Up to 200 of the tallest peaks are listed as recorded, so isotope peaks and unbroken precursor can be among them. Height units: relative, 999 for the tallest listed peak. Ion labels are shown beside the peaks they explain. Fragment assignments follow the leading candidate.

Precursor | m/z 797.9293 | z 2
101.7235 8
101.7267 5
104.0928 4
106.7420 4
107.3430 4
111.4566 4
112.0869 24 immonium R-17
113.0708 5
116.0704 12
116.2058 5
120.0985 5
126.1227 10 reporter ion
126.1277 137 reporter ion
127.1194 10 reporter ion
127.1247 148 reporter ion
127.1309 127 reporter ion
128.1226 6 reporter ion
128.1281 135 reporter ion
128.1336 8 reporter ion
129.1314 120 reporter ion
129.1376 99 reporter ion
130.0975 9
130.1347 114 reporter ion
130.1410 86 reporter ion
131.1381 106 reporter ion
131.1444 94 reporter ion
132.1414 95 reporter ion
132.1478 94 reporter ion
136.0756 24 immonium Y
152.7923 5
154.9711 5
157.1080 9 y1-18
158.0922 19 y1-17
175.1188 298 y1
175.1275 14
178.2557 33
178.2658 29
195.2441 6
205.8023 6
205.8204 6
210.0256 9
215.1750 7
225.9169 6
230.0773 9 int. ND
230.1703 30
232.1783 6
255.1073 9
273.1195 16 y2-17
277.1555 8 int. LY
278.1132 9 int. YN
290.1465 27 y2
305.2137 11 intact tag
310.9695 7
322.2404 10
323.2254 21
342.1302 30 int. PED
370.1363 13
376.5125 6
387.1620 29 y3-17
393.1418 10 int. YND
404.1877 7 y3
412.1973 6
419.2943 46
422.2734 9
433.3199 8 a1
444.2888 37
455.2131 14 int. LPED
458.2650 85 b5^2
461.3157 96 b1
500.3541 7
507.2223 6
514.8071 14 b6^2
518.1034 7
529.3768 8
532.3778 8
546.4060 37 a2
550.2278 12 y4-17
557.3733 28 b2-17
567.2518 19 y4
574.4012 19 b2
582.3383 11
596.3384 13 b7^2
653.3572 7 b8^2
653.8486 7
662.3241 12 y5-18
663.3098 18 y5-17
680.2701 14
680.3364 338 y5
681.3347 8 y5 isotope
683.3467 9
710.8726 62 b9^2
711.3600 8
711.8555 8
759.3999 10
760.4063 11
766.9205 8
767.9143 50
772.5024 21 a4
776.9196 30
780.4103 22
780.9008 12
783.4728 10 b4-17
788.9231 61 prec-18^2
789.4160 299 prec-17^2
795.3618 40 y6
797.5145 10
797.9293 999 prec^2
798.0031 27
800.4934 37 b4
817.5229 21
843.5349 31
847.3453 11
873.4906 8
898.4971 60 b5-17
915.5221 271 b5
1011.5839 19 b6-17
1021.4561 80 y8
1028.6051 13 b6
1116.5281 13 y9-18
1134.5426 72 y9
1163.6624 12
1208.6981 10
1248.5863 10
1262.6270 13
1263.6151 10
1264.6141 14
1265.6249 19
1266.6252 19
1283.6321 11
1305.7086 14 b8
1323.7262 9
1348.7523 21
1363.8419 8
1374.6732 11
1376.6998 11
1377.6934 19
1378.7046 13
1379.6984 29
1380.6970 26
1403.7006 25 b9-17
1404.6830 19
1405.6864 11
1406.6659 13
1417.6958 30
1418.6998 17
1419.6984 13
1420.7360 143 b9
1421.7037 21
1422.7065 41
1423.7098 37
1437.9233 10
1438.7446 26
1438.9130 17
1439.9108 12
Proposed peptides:
1. [+304.2071]-RLPEDLYNDR: firm
Modifications: a TMTpro tag on the N-terminus
Formula: C63[13C]7H112N18[15N]2O22
Calculated mass: 1593.8436 Da
Mass error: +0.3 ppm
Source protein: Cytochrome b-c1 complex subunit 7 (Uqcrb, Q9D855)
Residues: 50-59
Taxon: Mus musculus
Neutral mass: 1593.844 Da
Order not fixed by the main ion series: P3-E4

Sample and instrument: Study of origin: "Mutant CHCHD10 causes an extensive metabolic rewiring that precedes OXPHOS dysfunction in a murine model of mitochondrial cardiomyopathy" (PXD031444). The material is from Mus musculus. Recorded for this sample: material: heart. Peptides were generated by digestion with trypsin. Mass spectrometer: Orbitrap Fusion Lumos. Fragmentation method: HCD.